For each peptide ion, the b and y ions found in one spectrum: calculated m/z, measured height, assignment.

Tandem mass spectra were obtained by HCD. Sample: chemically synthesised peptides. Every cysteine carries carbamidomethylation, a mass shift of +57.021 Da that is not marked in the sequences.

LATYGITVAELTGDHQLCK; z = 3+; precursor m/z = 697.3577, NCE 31
185.128 ... 100.0% = b2
958.441 ... 83.0% = y8
736.364 ... 70.0% = y13++
821.417 ... 70.0% = y15++
1271.605 ... 62.0% = y11
857.393 ... 59.0% = y7
1071.525 ... 48.0% = y9
286.176 ... 45.0% = b3
307.143 ... 41.0% = y2
685.345 ... 41.0% = y5
636.306 ... 39.0% = y11++
1200.568 ... 39.0% = y10
902.949 ... 31.0% = y16++
685.840 ... 27.0% = y12++
953.472 ... 27.0% = y17++
420.228 ... 19.0% = y3
536.266 ... 18.0% = y9++
548.286 ... 18.0% = y4
147.113 ... 17.0% = y1
1370.673 ... 15.0% = y12
792.906 ... 14.0% = y14++
479.724 ... 13.0% = y8++
1471.721 ... 12.0% = y13
800.372 ... 11.0% = y6
988.991 ... 10.0% = y18++
600.788 ... 9.0% = y10++
506.261 ... 7.0% = b5
343.176 ... 2.0% = y5++
429.200 ... 2.0% = y7++

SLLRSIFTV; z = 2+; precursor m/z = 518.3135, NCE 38
817.493 ... 100.0% = b7
670.425 ... 87.0% = b6
219.134 ... 82.0% = y2
557.341 ... 59.0% = b5
118.086 ... 52.0% = y1
201.123 ... 44.0% = b2
835.504 ... 37.0% = y7
470.309 ... 35.0% = b4
918.541 ... 17.0% = b8
722.420 ... 11.0% = y6
314.207 ... 5.0% = b3
366.202 ... 2.0% = y3

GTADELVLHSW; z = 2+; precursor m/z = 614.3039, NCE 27
641.341 ... 100.0% = y5
754.425 ... 78.0% = y6
429.188 ... 76.0% = y3
998.494 ... 73.0% = y8
542.272 ... 72.0% = y4
1069.531 ... 63.0% = y9
883.467 ... 45.0% = y7
159.076 ... 42.0% = b2
292.129 ... 30.0% = y2
345.140 ... 22.0% = b4
587.267 ... 17.0% = b6
474.183 ... 15.0% = b5
936.479 ... 14.0% = b9
205.097 ... 12.0% = y1
1023.511 ... 10.0% = b10
686.336 ... 9.0% = b7
535.269 ... 6.0% = y9++
585.793 ... 4.0% = y10++
799.420 ... 4.0% = b8
230.114 ... 3.0% = b3
499.751 ... 2.0% = y8++
512.259 ... 2.0% = b10++

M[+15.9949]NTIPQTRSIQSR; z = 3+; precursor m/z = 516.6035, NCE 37
536.797 ... 100.0% = y9++
643.862 ... 24.0% = y11++
593.339 ... 23.0% = y10++
700.884 ... 12.0% = y12++
262.086 ... 9.0% = b2
175.119 ... 5.0% = y1
488.270 ... 4.0% = y8++
590.326 ... 4.0% = y5
363.133 ... 3.0% = b3
424.241 ... 3.0% = y7++
262.151 ... 1.0% = y2
390.210 ... 1.0% = y3

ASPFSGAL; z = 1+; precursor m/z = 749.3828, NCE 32
256.129 ... 100.0% = b3
490.230 ... 34.0% = b5
591.314 ... 29.0% = y6
260.160 ... 26.0% = y3
403.198 ... 17.0% = b4
618.288 ... 16.0% = b7
132.102 ... 12.0% = y1
494.261 ... 8.0% = y5
159.076 ... 5.0% = b2
347.193 ... 4.0% = y4